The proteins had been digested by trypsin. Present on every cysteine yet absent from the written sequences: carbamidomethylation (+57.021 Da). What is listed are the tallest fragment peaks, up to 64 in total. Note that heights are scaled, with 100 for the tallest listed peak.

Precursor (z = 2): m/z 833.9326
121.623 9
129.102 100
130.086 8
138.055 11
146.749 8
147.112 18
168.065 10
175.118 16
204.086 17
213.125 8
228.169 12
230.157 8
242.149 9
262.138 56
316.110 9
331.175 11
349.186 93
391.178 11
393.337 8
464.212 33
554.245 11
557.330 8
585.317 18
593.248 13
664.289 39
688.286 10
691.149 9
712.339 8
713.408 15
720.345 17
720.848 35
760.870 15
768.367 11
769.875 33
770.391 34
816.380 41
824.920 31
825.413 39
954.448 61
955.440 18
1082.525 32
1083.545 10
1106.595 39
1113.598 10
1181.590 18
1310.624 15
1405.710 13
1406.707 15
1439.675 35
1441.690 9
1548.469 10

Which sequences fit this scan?
KVEEVKGELTYEDK - very high, 99%

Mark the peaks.
- y1-H2O+, 129.102
- y1-NH3+, 130.086
- y1+, 147.112
- b2+, 228.169
- y2+, 262.138
- y3+, 391.178
- y4+, 554.245
- b5+, 585.317
- b6+, 713.408
- y12++, 720.345
- b13++, 760.870
- y6+, 768.367
- y13++, 769.875
- precursor-H2O++, 824.920
- precursor-NH3++, 825.413
- y8+, 954.448
- y9+, 1082.525
- b10+, 1113.598
- y10+, 1181.590
- y11+, 1310.624
- b12+, 1405.710
- b12+ M+1, 1406.707
- y12+, 1439.675

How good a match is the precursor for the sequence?
Theoretical m/z 833.9303; mass error +2.7 ppm.

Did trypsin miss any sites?
The number of missed sites is 2: after K1 and K6.

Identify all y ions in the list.
y1, y2, y3, y4, y6, y8, y9, y10, y11, y12 and y13.